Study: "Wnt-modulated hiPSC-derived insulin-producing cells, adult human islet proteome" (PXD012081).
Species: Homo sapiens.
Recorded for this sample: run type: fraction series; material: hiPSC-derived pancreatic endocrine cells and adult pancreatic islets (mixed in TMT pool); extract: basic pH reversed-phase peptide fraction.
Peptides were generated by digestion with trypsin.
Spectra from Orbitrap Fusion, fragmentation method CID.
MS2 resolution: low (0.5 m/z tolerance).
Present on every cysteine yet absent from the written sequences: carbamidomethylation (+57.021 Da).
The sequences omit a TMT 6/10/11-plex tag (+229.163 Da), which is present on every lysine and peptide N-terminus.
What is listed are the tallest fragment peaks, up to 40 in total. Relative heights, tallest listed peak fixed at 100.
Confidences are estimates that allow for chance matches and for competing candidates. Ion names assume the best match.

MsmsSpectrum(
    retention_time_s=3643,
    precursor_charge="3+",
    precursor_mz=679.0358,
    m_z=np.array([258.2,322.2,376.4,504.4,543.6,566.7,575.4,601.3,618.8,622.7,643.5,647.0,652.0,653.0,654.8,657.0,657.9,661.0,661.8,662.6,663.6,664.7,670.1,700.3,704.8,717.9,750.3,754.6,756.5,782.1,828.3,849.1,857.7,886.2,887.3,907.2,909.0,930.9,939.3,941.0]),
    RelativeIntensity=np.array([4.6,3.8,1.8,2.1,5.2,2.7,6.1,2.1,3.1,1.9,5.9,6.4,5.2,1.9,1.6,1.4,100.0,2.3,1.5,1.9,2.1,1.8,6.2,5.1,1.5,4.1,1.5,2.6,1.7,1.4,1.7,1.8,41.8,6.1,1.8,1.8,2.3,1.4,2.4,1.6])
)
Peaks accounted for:
mz,ion
322.2,y2
575.4,y7++
717.9,y10++
601.3,b3
857.7,b11++
Top hit: IEEGLDQINKDM[Oxidation]R (confidence 0.90)
PTMs: oxidation on M12; Elemental formula: C80[13C]8H149N21[15N]2O29S; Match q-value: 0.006; Precursor neutral mass: 2034.086 Da